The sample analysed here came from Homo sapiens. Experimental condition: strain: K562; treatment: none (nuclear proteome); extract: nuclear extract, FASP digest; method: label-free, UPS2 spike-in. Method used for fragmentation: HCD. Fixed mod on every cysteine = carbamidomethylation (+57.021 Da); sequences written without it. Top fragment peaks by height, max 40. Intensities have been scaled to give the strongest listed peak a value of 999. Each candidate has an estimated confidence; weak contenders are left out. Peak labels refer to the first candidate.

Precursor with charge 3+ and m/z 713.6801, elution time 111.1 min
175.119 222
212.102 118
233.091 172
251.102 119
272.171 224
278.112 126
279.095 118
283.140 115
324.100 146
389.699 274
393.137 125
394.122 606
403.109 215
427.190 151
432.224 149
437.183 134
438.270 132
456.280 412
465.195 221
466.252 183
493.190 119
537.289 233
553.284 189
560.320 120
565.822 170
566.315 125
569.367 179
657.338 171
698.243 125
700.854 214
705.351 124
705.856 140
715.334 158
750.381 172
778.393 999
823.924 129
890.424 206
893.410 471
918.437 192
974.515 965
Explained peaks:
175.119  y1+
212.102  internal PN
251.102  a2+
272.171  y2+
279.095  b2+
283.140  internal PNA
389.699  y7++
394.122  b3+
465.195  a4+
466.252  y4+
493.190  b4+
553.284  y5+
657.338  y13++
700.854  y14++
750.381  y15++
778.393  y7+
823.924  y16++
974.515  y9+
Candidates:
  YDDVFVSGPNAPVPQSGHPR [99%]
Formula: C95H139N27O30; Theoretical neutral mass: 2138.0181 Da; Cleavages seen: 12 of 19; From protein: Zinc finger protein 40 (HIVEP1, P15822); Location: 875-894; Neutral mass: 2138.018 Da; Order not shown by the fragments: Y1-D2, G8-A11, P12-V13, P14-Q15, G17-H18